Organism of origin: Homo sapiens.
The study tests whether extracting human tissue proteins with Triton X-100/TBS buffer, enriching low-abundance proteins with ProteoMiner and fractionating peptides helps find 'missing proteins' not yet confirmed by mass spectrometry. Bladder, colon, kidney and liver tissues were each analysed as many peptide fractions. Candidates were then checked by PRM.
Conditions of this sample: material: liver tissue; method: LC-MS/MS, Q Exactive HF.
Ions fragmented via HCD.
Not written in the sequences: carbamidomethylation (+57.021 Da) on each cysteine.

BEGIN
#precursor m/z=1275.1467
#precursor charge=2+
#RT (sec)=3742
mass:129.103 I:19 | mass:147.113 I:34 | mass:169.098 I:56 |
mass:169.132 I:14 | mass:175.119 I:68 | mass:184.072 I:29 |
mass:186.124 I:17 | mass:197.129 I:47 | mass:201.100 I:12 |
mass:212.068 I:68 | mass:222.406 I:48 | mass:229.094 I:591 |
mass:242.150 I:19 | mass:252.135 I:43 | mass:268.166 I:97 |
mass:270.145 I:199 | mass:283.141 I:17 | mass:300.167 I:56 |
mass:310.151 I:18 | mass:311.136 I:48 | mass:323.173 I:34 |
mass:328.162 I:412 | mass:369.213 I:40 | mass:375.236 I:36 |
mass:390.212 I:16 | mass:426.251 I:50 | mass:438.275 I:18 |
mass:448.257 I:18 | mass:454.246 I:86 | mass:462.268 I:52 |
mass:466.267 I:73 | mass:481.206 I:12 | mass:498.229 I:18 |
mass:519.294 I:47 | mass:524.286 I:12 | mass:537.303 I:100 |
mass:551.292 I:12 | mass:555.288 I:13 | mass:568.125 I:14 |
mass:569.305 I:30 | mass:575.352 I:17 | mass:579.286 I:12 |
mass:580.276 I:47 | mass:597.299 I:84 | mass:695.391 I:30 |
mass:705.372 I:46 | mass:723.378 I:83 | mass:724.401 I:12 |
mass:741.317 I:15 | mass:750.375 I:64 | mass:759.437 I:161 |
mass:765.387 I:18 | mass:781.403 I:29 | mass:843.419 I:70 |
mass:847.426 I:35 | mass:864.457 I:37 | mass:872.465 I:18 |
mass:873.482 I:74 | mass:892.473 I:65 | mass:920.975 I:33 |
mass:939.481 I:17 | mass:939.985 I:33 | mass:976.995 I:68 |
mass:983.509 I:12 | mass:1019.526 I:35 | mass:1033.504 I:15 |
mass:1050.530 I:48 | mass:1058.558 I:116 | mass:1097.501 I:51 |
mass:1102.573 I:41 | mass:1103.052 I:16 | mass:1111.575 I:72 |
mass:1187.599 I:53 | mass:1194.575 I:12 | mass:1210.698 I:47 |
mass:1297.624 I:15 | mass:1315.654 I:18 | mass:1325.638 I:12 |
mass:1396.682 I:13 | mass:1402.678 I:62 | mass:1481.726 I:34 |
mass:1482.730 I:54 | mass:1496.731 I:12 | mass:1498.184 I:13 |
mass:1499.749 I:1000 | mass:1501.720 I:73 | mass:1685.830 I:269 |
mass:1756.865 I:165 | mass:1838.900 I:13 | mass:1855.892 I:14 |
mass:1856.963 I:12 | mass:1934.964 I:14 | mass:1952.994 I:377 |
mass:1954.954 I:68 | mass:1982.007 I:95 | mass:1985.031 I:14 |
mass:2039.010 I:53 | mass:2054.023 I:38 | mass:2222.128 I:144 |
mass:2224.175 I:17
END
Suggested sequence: NNVPATPVAWPSQEGQNPSLSSIR, probability 99%
Formula: C110H173N33O37
Bonds covered: 17 of 23
Protein match: Carbamoyl-phosphate synthase [ammonia], mitochondrial (CPS1, P31327)
Protein positions: 1401-1424
Residues the ladder does not order: P4-A5, P7-V8, G15-Q16, P18-S19, S22-I23
Peak assignments:
- 175.119: y(1)
- 375.236: y(3)
- 462.268: y(4)
- 575.352: y(5)
- 759.437: y(7)
- 873.482: y(8)
- 1058.558: y(10)
- 1187.599: y(11)
- 1315.654: y(12)
- 1402.678: y(13)
- 1499.749: y(14)
- 750.375: y(14)^2
- 1685.830: y(15)
- 843.419: y(15)^2
- 1756.865: y(16)
- 1952.994: y(18)
- 976.995: y(18)^2
- 2054.023: y(19)
- 2222.128: y(21)
- 1111.575: y(21)^2
- 229.094: b(2)
- 328.162: b(3)
- 597.299: b(6)
- 864.457: b(9)
- 1050.530: b(10)
- 1481.726: y(14)-H2O
- 1482.730: y(14)-NH3
- 1838.900: y(17)-NH3
- 1934.964: y(18)-H2O
- 1102.573: y(21)-H2O^2
- 1103.052: y(21)-NH3^2
- 212.068: b(2)-NH3
- 310.151: b(3)-H2O
- 311.136: b(3)-NH3
- 579.286: b(6)-H2O
- 580.276: b(6)-NH3
- 847.426: b(9)-NH3
- 1033.504: b(10)-NH3
- 201.100: a(2)
- 300.167: a(3)
- 569.305: a(6)
- 169.098: internal-PA
- 169.132: internal-VP-CO
- 197.129: internal-VP
- 252.135: internal-PAT-H2O
- 268.166: internal-VPA
- 270.145: internal-PAT
- 369.213: internal-VPAT
- 454.246: internal-PVAW
- 466.267: internal-PATPV
- 537.303: internal-PATPVA